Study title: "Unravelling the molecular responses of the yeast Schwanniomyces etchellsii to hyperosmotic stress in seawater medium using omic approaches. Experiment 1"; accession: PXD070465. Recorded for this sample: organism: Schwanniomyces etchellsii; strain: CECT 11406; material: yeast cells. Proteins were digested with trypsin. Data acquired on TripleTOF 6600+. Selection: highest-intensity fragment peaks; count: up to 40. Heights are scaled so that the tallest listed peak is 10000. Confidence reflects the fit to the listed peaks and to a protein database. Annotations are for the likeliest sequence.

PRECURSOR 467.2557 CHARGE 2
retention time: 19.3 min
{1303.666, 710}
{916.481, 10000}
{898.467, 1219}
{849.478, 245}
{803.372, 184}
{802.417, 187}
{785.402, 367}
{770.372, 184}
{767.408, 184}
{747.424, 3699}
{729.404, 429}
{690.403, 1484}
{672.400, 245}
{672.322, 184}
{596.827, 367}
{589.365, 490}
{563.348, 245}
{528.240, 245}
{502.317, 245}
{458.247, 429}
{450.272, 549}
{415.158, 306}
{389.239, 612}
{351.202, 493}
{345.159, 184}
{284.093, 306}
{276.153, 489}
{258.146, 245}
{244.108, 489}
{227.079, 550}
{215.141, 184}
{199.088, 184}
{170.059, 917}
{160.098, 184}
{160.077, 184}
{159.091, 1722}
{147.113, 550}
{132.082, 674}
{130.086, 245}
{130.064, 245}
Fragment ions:
- y(1)+ +K, 147.113
- y(2)+ +E, 276.153
- y(3)+ +L, 389.239
- y(4)+ +L, 502.317
- y(5)+ +S, 589.365
- y(6)+ +T, 690.403
- y(7)+ +G, 747.424
- b(2)+ +WG, 244.108
- b(3)+ +T, 345.159
- y(1)-NH3+, 130.086
- y(2)-H2O+, 258.146
- y(6)-H2O+, 672.400
- y(7)-H2O+, 729.404
- prec-H2O++, 458.247
- imm. W, 159.091
Plausible peptides:
#1 WGTSLLEK: 0.99
Mods: none
Formula: C43H68N10O13
Share of listed intensity explained: 38%
Bond coverage: 7 of 7
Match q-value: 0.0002
Neutral mass: 932.497 Da
Residues whose order the peaks leave open: none